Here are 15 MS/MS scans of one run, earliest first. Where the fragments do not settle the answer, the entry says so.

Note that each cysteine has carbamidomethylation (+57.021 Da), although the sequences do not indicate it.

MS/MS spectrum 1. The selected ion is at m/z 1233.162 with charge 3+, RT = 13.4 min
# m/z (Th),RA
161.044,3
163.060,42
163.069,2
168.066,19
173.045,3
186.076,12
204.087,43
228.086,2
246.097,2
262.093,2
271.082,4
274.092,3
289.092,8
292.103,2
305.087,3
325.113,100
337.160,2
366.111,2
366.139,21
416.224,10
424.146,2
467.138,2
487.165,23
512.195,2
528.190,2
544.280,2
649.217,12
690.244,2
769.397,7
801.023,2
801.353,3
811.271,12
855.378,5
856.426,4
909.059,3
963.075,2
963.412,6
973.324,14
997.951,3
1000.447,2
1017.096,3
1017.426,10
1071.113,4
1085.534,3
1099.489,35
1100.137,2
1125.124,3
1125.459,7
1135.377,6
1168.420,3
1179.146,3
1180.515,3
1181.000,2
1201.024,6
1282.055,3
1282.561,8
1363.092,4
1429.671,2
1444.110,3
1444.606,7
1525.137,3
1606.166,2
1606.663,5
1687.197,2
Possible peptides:
* AQHNDSEQTQSPQQPGSR with an N-glycan of about 1703 Da, composition not settled | 90%
Peak assignments:
- 168.066: HexNAc-2H2O
- 186.076: HexNAc-H2O
- 204.087: HexNAc
- 337.160: b3
- 366.139: HexHexNAc
- 416.224: y4
- 528.190: Hex2HexNAc
- 544.280: y5
- 769.397: y7
- 801.023: Y2+++
- 801.353: Y2+++ isotope
- 856.426: y8
- 909.059: Y4+++
- 963.075: Y5+++
- 963.412: Y5+++ isotope
- 997.951: Y0++
- 1085.534: y10
- 1099.489: Y1++
- 1201.024: Y2++
- 1282.055: Y3++
- 1282.561: Y3++ isotope
- 1363.092: Y4++
- 1429.671: y13
- 1444.110: Y5++
- 1444.606: Y5++ isotope

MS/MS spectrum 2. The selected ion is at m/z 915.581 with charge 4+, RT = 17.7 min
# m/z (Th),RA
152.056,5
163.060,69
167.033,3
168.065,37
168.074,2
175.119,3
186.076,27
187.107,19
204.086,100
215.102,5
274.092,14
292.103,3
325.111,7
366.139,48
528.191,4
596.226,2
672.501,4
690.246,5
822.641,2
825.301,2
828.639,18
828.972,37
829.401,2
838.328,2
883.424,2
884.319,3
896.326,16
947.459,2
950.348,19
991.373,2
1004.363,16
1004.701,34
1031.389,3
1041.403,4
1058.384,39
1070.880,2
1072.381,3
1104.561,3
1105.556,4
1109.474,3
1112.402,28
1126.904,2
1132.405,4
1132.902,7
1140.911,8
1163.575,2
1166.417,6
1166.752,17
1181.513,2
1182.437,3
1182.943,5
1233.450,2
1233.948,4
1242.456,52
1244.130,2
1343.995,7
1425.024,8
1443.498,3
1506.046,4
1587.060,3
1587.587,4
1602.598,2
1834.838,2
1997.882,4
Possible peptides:
* DVECGEGHFCHDNQTCCR plus an N-glycan near 1378 Da; its composition is open | 90%
Peak assignments:
- 168.065: HexNAc-2H2O
- 175.119: y1
- 186.076: HexNAc-H2O
- 187.107: a2
- 204.086: HexNAc
- 215.102: b2
- 366.139: HexHexNAc
- 528.191: Hex2HexNAc
- 596.226: y4
- 672.501: Y2++++
- 690.246: b6
- 828.639: Y1+++
- 828.972: Y1+++ isotope
- 838.328: y6
- 884.319: b8
- 896.326: Y2+++
- 950.348: Y3+++
- 1004.363: Y4+++
- 1004.701: Y4+++ isotope
- 1031.389: b9
- 1058.384: Y5+++
- 1140.911: Y0++
- 1242.456: Y1++
- 1343.995: Y2++
- 1425.024: Y3++
- 1443.498: b12
- 1506.046: Y4++

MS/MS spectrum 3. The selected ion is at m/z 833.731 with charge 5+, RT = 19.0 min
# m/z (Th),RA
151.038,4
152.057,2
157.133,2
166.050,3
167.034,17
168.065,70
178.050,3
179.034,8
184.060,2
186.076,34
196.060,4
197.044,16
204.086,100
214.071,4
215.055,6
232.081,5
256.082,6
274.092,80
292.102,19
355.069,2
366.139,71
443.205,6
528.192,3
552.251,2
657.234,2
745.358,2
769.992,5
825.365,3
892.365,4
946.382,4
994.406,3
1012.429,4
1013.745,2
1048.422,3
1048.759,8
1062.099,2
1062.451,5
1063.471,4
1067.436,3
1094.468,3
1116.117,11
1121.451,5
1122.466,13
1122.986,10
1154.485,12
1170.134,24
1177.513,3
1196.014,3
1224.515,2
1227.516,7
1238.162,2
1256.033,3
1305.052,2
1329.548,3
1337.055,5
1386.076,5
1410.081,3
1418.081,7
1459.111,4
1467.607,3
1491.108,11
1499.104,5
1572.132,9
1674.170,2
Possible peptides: unassigned

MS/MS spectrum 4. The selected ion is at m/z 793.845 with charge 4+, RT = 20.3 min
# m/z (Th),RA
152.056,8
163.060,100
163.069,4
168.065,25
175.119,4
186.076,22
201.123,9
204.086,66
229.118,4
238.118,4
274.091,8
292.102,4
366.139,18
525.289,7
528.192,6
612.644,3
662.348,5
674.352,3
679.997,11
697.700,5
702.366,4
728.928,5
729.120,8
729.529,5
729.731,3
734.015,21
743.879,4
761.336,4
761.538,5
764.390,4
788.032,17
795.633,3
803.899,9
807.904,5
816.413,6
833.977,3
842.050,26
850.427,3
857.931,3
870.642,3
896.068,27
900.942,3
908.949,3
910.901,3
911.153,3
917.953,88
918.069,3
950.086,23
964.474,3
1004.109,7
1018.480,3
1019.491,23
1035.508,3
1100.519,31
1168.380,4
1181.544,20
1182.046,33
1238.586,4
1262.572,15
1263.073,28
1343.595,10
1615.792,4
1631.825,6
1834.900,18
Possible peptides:
* DLGPTLANSTHHNVR, glycosylated (about 1541 Da of glycan, composition uncertain) | 90%
Peak assignments:
- 168.065: HexNAc-2H2O
- 175.119: y1
- 186.076: HexNAc-H2O
- 201.123: a2
- 204.086: HexNAc
- 229.118: b2
- 366.139: HexHexNAc
- 525.289: y4
- 528.192: Hex2HexNAc
- 662.348: y5
- 679.997: Y2+++
- 702.366: y13++
- 734.015: Y3+++
- 764.390: b8-H2O
- 788.032: Y4+++
- 816.413: Y0++
- 842.050: Y5+++
- 850.427: y7
- 917.953: Y1++
- 964.474: y8
- 1018.480: y9-NH3
- 1019.491: Y2++
- 1035.508: y9
- 1100.519: Y3++
- 1181.544: Y4++
- 1182.046: Y4++ isotope
- 1262.572: Y5++
- 1263.073: Y5++ isotope
- 1631.825: Y0
- 1834.900: Y1

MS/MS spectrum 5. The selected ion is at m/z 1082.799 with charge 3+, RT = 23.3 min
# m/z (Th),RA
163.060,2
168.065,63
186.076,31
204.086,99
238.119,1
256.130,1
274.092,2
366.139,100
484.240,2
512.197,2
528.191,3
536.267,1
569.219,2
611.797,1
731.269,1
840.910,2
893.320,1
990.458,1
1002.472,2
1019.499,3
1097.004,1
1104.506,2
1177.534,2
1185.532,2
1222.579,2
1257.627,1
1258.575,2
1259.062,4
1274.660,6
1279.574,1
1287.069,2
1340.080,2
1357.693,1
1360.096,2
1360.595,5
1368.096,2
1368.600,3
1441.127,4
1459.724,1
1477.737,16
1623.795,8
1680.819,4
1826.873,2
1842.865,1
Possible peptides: no peptide assigned

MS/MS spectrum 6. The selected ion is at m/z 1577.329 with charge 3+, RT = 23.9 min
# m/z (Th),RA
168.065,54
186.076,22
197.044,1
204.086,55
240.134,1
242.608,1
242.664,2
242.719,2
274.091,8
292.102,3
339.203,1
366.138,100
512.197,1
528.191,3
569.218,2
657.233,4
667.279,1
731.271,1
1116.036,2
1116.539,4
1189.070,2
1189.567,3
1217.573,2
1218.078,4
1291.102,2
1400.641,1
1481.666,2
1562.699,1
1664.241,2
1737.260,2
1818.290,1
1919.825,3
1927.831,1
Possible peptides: unidentified

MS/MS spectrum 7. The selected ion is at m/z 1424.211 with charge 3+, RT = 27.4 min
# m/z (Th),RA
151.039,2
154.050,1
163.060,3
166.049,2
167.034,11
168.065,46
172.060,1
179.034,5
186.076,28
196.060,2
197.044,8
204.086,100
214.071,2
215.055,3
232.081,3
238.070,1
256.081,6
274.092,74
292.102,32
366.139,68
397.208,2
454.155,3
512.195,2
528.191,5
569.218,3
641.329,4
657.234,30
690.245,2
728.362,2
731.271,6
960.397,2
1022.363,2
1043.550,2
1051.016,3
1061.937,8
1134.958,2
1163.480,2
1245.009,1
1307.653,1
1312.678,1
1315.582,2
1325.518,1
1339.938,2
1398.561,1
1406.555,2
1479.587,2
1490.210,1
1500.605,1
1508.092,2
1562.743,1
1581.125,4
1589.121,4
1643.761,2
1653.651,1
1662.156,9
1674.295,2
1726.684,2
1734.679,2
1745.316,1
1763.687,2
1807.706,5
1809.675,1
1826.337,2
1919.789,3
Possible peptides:
* NPCTSEQN(HexNAc4Hex5Fuc1NeuAc2)CTSPFSYK | 90%
Calculated mass: 4269.6129 Da | Order not fixed by the main ion series: N1-T10, P12-F13, S14-K16
Peak assignments:
- 168.065: HexNAc-2H2O
- 186.076: HexNAc-H2O
- 204.086: HexNAc
- 274.092: NeuAc-H2O
- 292.102: NeuAc
- 366.139: HexHexNAc
- 397.208: y3
- 512.195: HexHexNAcFuc
- 528.191: Hex2HexNAc
- 641.329: y5
- 657.234: HexHexNAcNeuAc
- 728.362: y6
- 960.397: Y0++
- 1061.937: Y1++
- 1134.958: Y1+Fuc++
- 1163.480: Y2++
- 1325.518: Y4++
- 1406.555: Y5++
- 1919.789: Y0

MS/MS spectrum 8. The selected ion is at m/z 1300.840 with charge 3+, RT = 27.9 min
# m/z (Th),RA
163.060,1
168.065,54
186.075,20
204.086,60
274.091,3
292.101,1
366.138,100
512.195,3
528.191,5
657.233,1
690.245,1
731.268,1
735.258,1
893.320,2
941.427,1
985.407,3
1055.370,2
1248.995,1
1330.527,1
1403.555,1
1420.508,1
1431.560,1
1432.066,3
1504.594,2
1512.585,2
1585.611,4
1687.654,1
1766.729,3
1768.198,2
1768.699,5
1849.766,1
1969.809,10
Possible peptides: no reliable match

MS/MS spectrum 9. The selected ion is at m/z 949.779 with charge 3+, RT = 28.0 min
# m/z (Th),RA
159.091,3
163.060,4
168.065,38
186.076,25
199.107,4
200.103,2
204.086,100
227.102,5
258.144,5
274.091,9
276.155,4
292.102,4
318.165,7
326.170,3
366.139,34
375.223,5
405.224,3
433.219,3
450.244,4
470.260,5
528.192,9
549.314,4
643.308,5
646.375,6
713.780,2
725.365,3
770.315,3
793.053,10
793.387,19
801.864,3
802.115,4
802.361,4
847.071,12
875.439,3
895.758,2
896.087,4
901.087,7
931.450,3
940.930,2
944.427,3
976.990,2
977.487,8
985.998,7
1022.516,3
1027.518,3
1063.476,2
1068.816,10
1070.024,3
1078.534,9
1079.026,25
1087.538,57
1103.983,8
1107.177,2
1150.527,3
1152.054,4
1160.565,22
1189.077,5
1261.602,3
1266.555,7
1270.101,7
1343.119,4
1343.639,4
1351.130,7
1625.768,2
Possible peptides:
* QAIHVGNQTFNDGTIVEK, glycosylated (about 876 Da of glycan, composition uncertain) | 90%
Peak assignments:
- 168.065: HexNAc-2H2O
- 186.076: HexNAc-H2O
- 200.103: b2
- 204.086: HexNAc
- 258.144: y2-H2O
- 276.155: y2
- 366.139: HexHexNAc
- 375.223: y3
- 433.219: b4-NH3
- 450.244: b4
- 528.192: Hex2HexNAc
- 549.314: b5
- 646.375: y6
- 725.365: Y1+++
- 793.053: Y2+++
- 793.387: Y2+++ isotope
- 847.071: Y3+++
- 875.439: y8
- 901.087: Y4+++
- 985.998: Y0++
- 1022.516: y9
- 1078.534: b10-H2O
- 1087.538: Y1++
- 1160.565: Y1+Fuc++
- 1189.077: Y2++
- 1270.101: Y3++
- 1351.130: Y4++

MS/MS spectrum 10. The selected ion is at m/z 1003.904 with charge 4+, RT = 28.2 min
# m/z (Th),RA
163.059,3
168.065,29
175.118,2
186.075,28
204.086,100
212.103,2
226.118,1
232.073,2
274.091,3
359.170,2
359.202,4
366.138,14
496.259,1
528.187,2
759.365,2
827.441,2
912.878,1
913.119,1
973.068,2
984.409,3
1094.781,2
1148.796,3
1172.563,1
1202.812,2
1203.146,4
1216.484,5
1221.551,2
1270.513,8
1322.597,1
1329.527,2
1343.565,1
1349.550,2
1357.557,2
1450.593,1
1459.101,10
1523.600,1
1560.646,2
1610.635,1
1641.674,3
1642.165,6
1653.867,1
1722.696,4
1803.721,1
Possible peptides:
* CAPNFWN(HexNAc4Hex3)LTSGHGCQPCACHPSR | 90%
Calculated mass: 4011.5915 Da | Order not fixed by the main ion series: C1-A2, P3-N7, L8-T9, G11-H12, G13-Q15, P16-C19, P21-S22
Peak assignments:
- 168.065: HexNAc-2H2O
- 175.118: y1
- 186.075: HexNAc-H2O
- 204.086: HexNAc
- 212.103: internal PN
- 226.118: internal QP
- 232.073: b2
- 359.170: internal PNF
- 359.202: y3
- 366.138: HexHexNAc
- 496.259: y4
- 528.187: Hex2HexNAc
- 912.878: y16++
- 973.068: Y1+++
- 984.409: y8
- 1094.781: Y3+++
- 1148.796: Y4+++
- 1202.812: Y5+++
- 1203.146: Y5+++ isotope
- 1270.513: b22++
- 1329.527: y11
- 1357.557: Y0++
- 1459.101: Y1++
- 1523.600: y13
- 1560.646: Y2++
- 1610.635: y14
- 1641.674: Y3++
- 1642.165: Y3++ isotope
- 1722.696: Y4++
- 1803.721: Y5++

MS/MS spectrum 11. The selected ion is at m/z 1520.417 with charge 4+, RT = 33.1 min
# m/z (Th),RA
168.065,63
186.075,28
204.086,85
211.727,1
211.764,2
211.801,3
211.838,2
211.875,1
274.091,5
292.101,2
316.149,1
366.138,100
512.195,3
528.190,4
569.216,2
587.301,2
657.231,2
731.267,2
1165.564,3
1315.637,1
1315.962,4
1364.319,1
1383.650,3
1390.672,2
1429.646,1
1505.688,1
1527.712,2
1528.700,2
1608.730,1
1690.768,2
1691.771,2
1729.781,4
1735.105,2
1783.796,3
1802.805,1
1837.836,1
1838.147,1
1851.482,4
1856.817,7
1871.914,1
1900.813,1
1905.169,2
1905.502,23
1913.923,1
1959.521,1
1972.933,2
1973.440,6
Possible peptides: unidentified

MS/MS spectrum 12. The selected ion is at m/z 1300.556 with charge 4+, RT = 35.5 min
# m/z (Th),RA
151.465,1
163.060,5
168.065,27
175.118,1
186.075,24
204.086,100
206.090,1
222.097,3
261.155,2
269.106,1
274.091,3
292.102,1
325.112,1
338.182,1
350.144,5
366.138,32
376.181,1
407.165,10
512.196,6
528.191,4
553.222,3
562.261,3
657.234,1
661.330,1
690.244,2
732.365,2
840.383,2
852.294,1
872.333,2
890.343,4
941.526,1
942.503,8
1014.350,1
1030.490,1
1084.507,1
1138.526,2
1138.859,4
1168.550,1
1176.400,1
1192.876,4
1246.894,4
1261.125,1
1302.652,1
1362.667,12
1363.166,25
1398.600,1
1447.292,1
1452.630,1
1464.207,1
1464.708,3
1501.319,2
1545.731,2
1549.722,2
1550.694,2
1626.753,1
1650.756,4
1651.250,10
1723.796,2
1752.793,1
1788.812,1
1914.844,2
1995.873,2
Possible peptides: not identified

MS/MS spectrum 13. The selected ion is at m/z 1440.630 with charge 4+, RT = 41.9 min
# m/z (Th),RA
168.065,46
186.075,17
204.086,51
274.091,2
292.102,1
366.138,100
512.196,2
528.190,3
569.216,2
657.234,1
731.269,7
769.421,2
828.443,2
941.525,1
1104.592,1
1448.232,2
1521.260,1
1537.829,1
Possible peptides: unassigned

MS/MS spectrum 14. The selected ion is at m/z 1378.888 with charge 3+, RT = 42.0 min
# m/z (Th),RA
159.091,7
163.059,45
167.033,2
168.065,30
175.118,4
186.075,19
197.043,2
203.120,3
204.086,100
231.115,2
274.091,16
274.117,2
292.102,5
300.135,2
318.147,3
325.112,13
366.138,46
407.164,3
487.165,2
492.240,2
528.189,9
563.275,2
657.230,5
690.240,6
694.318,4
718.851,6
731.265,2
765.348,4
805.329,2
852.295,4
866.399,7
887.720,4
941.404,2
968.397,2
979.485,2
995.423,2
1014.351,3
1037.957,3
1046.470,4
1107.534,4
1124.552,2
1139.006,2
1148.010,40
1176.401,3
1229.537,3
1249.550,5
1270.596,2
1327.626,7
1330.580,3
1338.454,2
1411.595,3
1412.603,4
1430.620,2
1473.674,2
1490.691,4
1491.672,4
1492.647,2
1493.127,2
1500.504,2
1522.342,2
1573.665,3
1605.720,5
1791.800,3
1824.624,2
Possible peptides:
* VMSWWDYGYQITAMANR carrying about 2043 Da of N-glycan of unsettled composition | 90%
Peak assignments:
- 159.091: imm W
- 168.065: HexNAc-2H2O
- 175.118: y1
- 186.075: HexNAc-H2O
- 203.120: a2
- 204.086: HexNAc
- 231.115: b2
- 274.091: NeuAc-H2O
- 274.117: internal SW
- 292.102: NeuAc
- 300.135: b3-H2O
- 318.147: b3
- 366.138: HexHexNAc
- 528.189: Hex2HexNAc
- 657.230: HexHexNAcNeuAc
- 805.329: b6
- 941.404: Y4+++
- 968.397: b7
- 995.423: Y5+++
- 1046.470: Y0++
- 1124.552: y10
- 1148.010: Y1++
- 1249.550: Y2++
- 1330.580: Y3++
- 1411.595: b11-H2O
- 1412.603: b11-NH3

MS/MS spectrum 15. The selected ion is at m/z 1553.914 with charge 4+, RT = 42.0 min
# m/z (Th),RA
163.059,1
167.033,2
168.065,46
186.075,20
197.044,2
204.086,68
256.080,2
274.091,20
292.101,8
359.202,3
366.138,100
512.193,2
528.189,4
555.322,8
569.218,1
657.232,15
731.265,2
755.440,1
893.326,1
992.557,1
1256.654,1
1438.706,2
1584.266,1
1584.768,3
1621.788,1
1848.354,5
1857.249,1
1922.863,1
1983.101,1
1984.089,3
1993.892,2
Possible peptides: no reliable match

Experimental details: Tissue samples come in paired C and N pieces from nine donors (G2–G10), possibly cancer and adjacent normal tissue. Plasma and RB samples were processed in triplicate with additional pretreatment variants (SMSC, RPR). Protease used: trypsin. The spectra were recorded with HCD fragmentation.